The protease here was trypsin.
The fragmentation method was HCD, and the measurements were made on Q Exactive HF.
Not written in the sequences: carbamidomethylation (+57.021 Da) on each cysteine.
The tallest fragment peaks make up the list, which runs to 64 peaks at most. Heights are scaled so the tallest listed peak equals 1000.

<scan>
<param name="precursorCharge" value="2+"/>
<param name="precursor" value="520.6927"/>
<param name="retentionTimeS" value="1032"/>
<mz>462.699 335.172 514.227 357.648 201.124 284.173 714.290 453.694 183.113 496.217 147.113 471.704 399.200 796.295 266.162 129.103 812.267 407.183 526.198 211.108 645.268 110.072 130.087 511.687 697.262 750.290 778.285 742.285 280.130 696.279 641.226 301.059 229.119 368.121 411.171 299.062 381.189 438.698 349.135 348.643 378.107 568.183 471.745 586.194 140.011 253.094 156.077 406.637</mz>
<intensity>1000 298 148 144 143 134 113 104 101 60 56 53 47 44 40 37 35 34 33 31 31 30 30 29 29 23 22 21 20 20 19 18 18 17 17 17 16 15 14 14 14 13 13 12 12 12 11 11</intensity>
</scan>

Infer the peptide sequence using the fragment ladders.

A neutral mass of 1039.371 Da follows from the precursor at m/z 520.6927 with charge 2+.

y ions in order from the C-terminus, measured from water plus a proton (19.018):
y1 147.113: +128.095 = K
y2 284.173: +137.060 = H
y3 399.200: +115.027 = D
y4 514.227: +115.027 = D
y5 645.268: +131.041 = M
y6 812.267: +166.999 = S(+79.97)
From the final y ion to the whole peptide (MH+): 228.11 = possibly D + L/I, or E + V, or M + P

Reading, N- to C-terminus: [228.11]S[Phospho]MDDHK (unresolved stretches are given as masses).

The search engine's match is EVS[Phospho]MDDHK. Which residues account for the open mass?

228.11 Da is EV, whose residues add up to 228.111.
Total: 1039.368 Da calculated, 1039.371 Da from the precursor.

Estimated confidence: 0.99
Assigned peaks: 147.113 -> y1 +K, 284.173 -> y2 +H, 399.200 -> y3 +D, 514.227 -> y4 +D, 645.268 -> y5 +M, 812.267 -> y6 +S[Phospho], 406.637 -> y6++, 229.119 -> b2 +EV, 129.103 -> y1-H2O, 130.087 -> y1-NH3, 266.162 -> y2-H2O, 381.189 -> y3-H2O, 496.217 -> y4-H2O, 714.290 -> y6-H3PO4, 357.648 -> y6-H3PO4++, 407.183 -> y7-H3PO4++, 211.108 -> b2-H2O, 378.107 -> b3-H2O, 796.295 -> b7-H3PO4, 201.124 -> a2, 368.121 -> a3, 471.704 -> prec-H3PO4++, 511.687 -> prec-H2O++, 110.072 -> imm(H)